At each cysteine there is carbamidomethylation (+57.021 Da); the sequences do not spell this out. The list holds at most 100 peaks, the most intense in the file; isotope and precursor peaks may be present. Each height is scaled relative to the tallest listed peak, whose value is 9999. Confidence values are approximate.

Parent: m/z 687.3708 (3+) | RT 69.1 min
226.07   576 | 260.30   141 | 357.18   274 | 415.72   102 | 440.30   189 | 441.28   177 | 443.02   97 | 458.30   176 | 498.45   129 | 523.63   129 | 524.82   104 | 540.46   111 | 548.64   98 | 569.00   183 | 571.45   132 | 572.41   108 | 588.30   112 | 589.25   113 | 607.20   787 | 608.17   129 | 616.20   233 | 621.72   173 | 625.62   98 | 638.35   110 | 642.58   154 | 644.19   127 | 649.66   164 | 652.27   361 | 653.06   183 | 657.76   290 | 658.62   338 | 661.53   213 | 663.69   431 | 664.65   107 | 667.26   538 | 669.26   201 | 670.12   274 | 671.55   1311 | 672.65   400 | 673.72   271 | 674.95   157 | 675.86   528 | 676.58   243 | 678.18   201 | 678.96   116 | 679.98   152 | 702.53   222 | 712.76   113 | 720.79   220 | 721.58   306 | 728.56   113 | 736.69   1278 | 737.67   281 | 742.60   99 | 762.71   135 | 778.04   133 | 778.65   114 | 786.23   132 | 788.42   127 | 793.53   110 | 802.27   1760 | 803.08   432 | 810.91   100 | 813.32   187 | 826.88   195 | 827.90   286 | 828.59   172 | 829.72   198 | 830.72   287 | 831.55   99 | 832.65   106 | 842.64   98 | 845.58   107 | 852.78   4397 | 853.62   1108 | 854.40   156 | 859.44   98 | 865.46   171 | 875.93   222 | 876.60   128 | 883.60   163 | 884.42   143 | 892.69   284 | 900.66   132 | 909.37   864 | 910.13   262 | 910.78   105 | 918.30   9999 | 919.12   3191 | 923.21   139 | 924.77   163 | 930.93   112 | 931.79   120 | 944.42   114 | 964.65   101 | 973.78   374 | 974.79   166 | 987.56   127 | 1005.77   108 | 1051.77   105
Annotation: y13^2 736.69, y14^2 802.27, y15^2 852.78, y16^2 918.30, b2 226.07, b3 357.18, b6 702.53, y16-H2O^2 909.37
Proposed peptides:
1. (+26.02)-AQMTMIQAITDALRTELK	likely, 80%

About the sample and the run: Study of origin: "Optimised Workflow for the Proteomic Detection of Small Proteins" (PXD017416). The sample material stems from Bacillus subtilis subsp. subtilis str. 168. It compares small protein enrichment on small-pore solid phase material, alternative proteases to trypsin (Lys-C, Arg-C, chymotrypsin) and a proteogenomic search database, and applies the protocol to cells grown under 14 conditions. Experimental condition: strain: 168 trp+; material: cells (intracellular proteins); extract: Lys-C digest; method: LTQ Orbitrap Elite, CID. Digestion: trypsin. Fragmentation by CID. Fragment masses are of low resolution, good to about 0.5 m/z.